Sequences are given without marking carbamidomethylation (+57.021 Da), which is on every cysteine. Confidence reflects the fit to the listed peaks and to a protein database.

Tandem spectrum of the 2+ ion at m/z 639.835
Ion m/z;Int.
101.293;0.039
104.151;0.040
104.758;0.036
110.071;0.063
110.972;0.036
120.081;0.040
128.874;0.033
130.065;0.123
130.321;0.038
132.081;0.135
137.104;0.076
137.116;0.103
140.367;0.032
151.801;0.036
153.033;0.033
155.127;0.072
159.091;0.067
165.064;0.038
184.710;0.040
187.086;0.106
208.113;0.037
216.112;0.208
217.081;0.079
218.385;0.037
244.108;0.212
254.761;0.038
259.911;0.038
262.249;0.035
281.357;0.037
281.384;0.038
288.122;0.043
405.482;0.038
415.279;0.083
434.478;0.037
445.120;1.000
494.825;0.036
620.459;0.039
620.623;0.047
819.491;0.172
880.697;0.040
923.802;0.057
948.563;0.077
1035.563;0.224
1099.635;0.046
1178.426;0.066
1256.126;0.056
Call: GWSEAYGLFLK[+8.0142] [0.55]
Precursor neutral mass: 1277.655 Da
Peaks accounted for:
  1035.563 y9+
  244.108 b2+
  216.112 a2+
  819.491 y7+
  137.116 y1-H2O+
  415.279 y3+
  155.127 y1+
  159.091 imm. W
  120.081 imm. F

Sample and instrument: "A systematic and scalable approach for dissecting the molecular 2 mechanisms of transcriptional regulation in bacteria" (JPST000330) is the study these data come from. Derived from Escherichia coli. For digestion, trypsin was used. MS/MS on LTQ Orbitrap Elite, fragmentation by HCD.